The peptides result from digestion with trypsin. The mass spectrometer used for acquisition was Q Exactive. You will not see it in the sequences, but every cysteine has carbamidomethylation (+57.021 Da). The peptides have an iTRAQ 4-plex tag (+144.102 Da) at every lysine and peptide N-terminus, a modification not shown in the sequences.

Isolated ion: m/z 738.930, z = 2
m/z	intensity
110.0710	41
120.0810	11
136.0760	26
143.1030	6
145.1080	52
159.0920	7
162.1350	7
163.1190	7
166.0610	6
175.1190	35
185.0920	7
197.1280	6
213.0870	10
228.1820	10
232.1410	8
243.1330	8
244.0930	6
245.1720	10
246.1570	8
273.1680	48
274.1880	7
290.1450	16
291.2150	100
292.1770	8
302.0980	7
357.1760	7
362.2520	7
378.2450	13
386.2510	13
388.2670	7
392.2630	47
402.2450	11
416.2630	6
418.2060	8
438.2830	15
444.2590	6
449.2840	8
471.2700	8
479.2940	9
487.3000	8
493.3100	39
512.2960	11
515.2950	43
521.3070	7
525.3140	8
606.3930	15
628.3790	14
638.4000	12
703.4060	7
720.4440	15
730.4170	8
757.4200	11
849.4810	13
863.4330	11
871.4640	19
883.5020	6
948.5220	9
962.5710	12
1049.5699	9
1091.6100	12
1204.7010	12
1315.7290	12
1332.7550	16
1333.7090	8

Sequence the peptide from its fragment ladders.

Neutral mass 1475.845 Da (precursor m/z 738.930, 2+).

y series, read from the C-terminus, starting from water plus a proton (19.018):
y1 291.2150: +272.1972 = K(+144.10)
y2 392.2630: +101.0480 = T
y3 493.3100: +101.0470 = T
y4 606.3930: +113.0830 = L/I
y5 720.4440: +114.0510 = N
y6 849.4810: +129.0370 = E
y7 962.5710: +113.0900 = L/I
y8 1091.6100: +129.0390 = E
y9 1204.7010: +113.0910 = L/I
From the last y ion to the whole peptide (MH+): 272.15 = Q with the terminal +144.10

b series | from N-terminus | start H+ (1.007):
b1 273.1680: +272.1607 = Q with the terminal +144.10
b2 386.2510: +113.0830 = L/I
b3 515.2950: +129.0440 = E
b4 628.3790: +113.0840 = L/I
b5 757.4200: +129.0410 = E
b6 871.4640: +114.0440 = N

QLELENLTTK, calculated mass 1475.844 Da, is the peptide that was matched. The mass differences alone cannot distinguish L from I.

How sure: very high, 99%
Ion assignments: 291.2150 is y1+ | 392.2630 is y2+ | 493.3100 is y3+ | 606.3930 is y4+ | 720.4440 is y5+ | 849.4810 is y6+ | 962.5710 is y7+ | 1091.6100 is y8+ | 1204.7010 is y9+ | 273.1680 is b1+ | 386.2510 is b2+ | 515.2950 is b3+ | 628.3790 is b4+ | 757.4200 is b5+ | 871.4640 is b6+ | 274.1880 is y1-NH3+ | 703.4060 is y5-NH3+ | 245.1720 is a1+ | 487.3000 is a3+ | 730.4170 is parent-NH3++ | 243.1330 is internal LE | 244.0930 is internal EN | 357.1760 is internal LEN | 145.1080 is cleaved tag